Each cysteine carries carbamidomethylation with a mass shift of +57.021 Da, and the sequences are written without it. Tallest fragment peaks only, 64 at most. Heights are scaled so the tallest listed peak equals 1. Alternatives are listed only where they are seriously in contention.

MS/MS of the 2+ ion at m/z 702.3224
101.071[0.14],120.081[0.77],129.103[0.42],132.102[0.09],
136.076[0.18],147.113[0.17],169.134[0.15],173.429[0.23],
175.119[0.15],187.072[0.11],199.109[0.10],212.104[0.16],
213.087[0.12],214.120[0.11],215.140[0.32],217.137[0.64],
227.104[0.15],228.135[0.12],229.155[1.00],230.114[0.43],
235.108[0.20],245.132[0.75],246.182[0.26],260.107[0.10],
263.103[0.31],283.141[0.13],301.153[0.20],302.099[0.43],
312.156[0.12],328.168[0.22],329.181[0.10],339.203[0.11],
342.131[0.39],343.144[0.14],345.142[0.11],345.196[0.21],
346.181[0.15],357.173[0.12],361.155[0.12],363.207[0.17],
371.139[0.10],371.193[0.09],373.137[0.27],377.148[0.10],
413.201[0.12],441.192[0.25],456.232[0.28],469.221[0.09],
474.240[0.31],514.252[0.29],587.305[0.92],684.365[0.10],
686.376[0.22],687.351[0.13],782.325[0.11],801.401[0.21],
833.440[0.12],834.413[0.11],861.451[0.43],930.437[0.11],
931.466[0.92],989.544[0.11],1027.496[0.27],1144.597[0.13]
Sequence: FDNPEDVPEDVK
P(correct): 0.99
Chemical formula: C61H90N14O24 | Calculated mass: 1402.6252 Da | Precursor mass error: +3.6 ppm | Backbone bonds with an ion: 8 of 11 | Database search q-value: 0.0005 | Termini: one end was not made by the enzyme | Stretches of unproven order: F1-D2, P8-D10
Peaks accounted for: 120.081: imm(F); 129.103: y(1)-H2O; 147.113: y(1); 229.155: y(2)-NH3; 235.108: a(2); 246.182: y(2); 263.103: b(2); 312.156: DVP internal; 342.131: PED internal; 377.148: b(3); 514.252: y(9)++; 587.305: y(5); 686.376: y(6); 801.401: y(7); 930.437: y(8); 1027.496: y(9)

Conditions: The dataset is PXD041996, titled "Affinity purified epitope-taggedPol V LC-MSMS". Sample origin: Arabidopsis thaliana. Experimental condition: strain: T87 cell line; material: cultured cells; genotype: stably expressing 3xFLAG-10xHis-NRPE1 and GFP; extract: anti-FLAG affinity purified Pol V complex; medium: JPL3 medium. Protease for the digest: trypsin. The instrument in this experiment was Q Exactive; ions were fragmented by HCD.